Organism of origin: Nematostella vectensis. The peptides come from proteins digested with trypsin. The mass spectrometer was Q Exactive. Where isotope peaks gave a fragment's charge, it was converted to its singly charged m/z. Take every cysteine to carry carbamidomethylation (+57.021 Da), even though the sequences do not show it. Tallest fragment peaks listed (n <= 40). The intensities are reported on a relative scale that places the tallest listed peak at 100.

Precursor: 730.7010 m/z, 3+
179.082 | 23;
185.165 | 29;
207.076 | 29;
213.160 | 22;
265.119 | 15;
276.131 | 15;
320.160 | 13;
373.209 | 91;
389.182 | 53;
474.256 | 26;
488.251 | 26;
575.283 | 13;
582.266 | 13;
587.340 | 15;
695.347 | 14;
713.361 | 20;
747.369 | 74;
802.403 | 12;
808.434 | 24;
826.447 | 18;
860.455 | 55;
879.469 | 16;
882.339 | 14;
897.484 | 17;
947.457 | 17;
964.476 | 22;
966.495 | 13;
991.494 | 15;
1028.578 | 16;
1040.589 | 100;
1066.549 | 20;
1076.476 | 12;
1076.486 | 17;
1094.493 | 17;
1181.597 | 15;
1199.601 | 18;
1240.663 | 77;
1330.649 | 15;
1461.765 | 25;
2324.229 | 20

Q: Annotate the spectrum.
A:
373.209  y_3
747.369  y_6
860.455  y_7
488.251  internal LCLT
474.256  y_4
808.434  b_7-H2O
713.361  b_6
826.447  b_7
1199.601  b_11
897.484  b_8
879.469  b_8-H2O
991.494  y_8
587.340  y_5
265.119  a_2
1181.597  b_11-H2O
1330.649  b_12
695.347  b_6-H2O
582.266  b_5-H2O

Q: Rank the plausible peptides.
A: EYLGHLIASTNMLCLTPEK
Estimated confidence: high, 99%

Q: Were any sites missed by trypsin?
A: There are none.

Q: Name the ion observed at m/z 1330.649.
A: m/z 1330.649 is labelled b_12, which refers to the first 12 residues (EYLGHLIASTNM), charge 1+.

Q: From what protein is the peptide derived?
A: Coatomer subunit beta (NEMVEDRAFT_v1g124098, A7SMS0), residues 870 to 888.